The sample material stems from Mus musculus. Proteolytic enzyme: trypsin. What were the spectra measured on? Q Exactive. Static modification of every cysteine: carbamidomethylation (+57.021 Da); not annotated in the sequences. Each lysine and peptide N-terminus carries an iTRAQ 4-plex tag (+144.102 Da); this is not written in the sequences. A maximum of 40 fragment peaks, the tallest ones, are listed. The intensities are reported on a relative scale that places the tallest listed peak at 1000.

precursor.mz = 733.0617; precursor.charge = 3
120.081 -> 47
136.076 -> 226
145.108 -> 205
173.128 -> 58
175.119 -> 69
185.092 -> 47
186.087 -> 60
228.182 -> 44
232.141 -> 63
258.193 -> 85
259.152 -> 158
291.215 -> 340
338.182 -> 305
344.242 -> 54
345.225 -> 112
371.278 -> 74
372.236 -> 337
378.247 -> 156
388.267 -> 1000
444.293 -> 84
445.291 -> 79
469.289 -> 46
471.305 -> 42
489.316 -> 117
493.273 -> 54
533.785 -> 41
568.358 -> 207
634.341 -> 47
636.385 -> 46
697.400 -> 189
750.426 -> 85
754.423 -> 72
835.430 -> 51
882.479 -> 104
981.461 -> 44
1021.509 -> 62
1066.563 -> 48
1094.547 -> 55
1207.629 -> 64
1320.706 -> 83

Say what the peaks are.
[(291.215, "y1"), (388.267, "y2"), (489.316, "y3"), (636.385, "y4"), (750.426, "y5"), (259.152, "b1"), (372.236, "b2"), (469.289, "b3"), (568.358, "b4"), (697.400, "b5"), (754.423, "b6"), (882.479, "b7"), (471.305, "y3-H2O"), (1066.563, "b9-H2O"), (344.242, "a2"), (186.087, "int(GQ)"), (120.081, "immonium F"), (136.076, "immonium Y"), (145.108, "tag ion")]

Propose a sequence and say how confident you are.
NIPVEGQTTYSINFTPK, probability 0.99